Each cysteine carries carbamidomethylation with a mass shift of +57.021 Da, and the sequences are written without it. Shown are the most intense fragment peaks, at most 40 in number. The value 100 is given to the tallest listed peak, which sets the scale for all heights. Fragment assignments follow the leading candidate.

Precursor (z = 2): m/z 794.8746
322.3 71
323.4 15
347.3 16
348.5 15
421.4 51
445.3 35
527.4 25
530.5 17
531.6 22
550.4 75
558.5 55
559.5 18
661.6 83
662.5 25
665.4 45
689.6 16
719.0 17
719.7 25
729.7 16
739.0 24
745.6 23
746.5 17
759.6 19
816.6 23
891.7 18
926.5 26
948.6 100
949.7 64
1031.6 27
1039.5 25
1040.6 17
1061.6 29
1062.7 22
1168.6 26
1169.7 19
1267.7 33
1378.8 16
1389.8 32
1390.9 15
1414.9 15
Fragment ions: 1039.5 = y8, 1267.7 = y10 +LD, 1414.9 = y11 +F, 322.3 = b3 +SSF, 550.4 = b5 +LD, 1040.6 = y8 M+1
Top hit: SSFLDFQRNSMEK, probability 0.90
Formula: C68H105N19O23S
Precursor mass error: -0.3 ppm
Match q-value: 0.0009
Neutral mass: 1587.735 Da

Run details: Sample origin: Homo sapiens. BioID proximity biotinylation was used to map the in-cell neighbours of the invadopodia protein Tks5 in MDA-MB-231 breast cancer cells seeded on gelatin. Biotinylated proteins captured from cells expressing full-length Tks5-BirA*, PX-domain-deleted Tks5-BirA* (short form, not localized to invadopodia) or BirA* alone were compared by label-free quantification, with biological duplicates each injected three times. Sample details: strain: MDA-MB-231; material: cells; extract: avidin pulldown of biotinylated proteins. Proteolytic enzyme: trypsin. The data come from LTQ Orbitrap Velos. Fragment m/z values are accurate only to about 0.5.